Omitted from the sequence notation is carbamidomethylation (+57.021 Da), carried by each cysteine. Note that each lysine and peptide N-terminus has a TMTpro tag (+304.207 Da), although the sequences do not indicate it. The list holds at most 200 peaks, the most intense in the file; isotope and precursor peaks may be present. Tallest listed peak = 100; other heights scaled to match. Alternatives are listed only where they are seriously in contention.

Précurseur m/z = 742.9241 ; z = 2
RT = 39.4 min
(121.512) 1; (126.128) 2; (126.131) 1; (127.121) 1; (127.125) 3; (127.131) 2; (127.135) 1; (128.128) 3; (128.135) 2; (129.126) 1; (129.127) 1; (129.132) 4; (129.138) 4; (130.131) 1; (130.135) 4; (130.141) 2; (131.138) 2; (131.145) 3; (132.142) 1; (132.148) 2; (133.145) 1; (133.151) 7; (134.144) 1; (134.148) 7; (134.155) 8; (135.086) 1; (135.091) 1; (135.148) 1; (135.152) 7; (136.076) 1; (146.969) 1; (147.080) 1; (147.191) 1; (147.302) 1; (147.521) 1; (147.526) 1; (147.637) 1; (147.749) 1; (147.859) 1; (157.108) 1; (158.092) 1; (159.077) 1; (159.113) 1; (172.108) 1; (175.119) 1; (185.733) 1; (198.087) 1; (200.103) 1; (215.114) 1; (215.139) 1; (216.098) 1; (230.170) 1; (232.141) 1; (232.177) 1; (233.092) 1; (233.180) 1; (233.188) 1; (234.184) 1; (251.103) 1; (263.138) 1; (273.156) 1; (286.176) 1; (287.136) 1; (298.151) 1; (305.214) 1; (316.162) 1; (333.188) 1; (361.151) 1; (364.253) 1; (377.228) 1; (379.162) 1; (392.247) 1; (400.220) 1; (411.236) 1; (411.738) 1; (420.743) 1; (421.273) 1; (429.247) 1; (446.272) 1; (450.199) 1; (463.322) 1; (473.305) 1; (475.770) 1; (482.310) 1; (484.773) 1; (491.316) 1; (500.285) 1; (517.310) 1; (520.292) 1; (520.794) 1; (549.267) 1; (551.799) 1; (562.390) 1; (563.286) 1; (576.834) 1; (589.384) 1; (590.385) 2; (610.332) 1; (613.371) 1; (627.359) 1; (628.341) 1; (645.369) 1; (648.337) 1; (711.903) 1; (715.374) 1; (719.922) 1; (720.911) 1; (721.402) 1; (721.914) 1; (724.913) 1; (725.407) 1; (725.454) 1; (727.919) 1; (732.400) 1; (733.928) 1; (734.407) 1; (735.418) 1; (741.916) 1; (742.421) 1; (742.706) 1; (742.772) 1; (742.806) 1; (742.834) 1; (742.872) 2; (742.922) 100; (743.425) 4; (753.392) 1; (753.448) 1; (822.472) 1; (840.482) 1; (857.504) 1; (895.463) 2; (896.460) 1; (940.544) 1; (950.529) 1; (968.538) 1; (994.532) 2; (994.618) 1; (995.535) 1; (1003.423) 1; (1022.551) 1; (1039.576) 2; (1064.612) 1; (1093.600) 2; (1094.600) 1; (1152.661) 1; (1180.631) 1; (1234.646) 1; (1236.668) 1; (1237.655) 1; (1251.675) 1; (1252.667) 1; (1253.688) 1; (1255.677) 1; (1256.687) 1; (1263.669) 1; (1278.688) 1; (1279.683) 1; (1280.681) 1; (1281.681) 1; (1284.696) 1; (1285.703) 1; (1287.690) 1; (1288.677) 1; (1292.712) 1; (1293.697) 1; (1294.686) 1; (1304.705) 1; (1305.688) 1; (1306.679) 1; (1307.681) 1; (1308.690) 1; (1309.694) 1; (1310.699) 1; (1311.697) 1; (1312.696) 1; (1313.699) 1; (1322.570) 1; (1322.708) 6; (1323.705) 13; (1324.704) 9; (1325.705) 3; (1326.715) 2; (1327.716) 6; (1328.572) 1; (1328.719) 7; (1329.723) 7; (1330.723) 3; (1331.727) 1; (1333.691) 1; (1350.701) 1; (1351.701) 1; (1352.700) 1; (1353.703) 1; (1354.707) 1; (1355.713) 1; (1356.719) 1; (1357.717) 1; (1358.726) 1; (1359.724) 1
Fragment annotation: 126.128 [reporter ion], 126.131 [reporter ion], 127.121 [reporter ion], 127.125 [reporter ion], 127.131 [reporter ion], 127.135 [reporter ion], 128.128 [reporter ion], 128.135 [reporter ion], 129.126 [reporter ion], 129.127 [reporter ion], 129.132 [reporter ion], 129.138 [reporter ion], 130.131 [reporter ion], 130.135 [reporter ion], 130.141 [reporter ion], 131.138 [reporter ion], 131.145 [reporter ion], 132.142 [reporter ion], 132.148 [reporter ion], 133.145 [reporter ion], 133.151 [reporter ion], 134.144 [reporter ion], 134.148 [reporter ion], 134.155 [reporter ion], 135.148 [reporter ion], 135.152 [reporter ion], 136.076 [immonium Y], 157.108 [y1-H2O], 158.092 [y1-NH3], 175.119 [y1], 215.114 [y2-NH3], 232.141 [y2], 286.176 [internal-AIT], 287.136 [internal-SQA], 305.214 [whole tag], 316.162 [y3-NH3], 333.188 [y3], 361.151 [internal-YSQ-H2O], 364.253 [a1], 379.162 [internal-YSQ], 392.247 [b1], 400.220 [internal-SQAI], 429.247 [y4-NH3], 446.272 [y4], 450.199 [internal-YSQA], 463.322 [a2], 473.305 [b2-H2O], 491.316 [b2], 500.285 [y5-NH3], 517.310 [y5], 562.390 [a3], 590.385 [b3], 627.359 [y6-H2O], 628.341 [y6-NH3], 645.369 [y6], 715.374 [y7-NH3], 725.454 [a4], 732.400 [y7], 734.407 [precursor-NH3++], 742.922 [precursor++], 743.425 [precursor++ isotope], 753.448 [b4], 822.472 [b5-H2O], 840.482 [b5], 895.463 [y8], 896.460 [y8 isotope], 940.544 [a6], 950.529 [b6-H2O], 968.538 [b6], 994.532 [y9], 995.535 [y9 isotope], 1022.551 [b7-NH3], 1039.576 [b7], 1093.600 [y10], 1094.600 [y10 isotope], 1152.661 [b8], 1292.712 [b10-H2O], 1293.697 [b10-NH3]
Top hit: SVVYSQAITGR, probability 0.99
PTMs: only the fixed ones
Elemental formula: C59[13C]7H110N16[15N]2O20
Precursor error: +1.2 ppm
Matched intensity: 68%
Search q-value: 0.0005
Protein match: Versican core protein (Vcan, Q62059)
Location: 412-422
Organism: Mus musculus

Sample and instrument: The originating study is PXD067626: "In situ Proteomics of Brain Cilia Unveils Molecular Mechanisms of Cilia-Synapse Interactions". The sample comes from Mus musculus. Sample conditions: extract: streptavidin-enriched biotinylated proteins; fraction: fraction 8. Enzyme used for proteolysis: trypsin. The peptide ions were fragmented by HCD.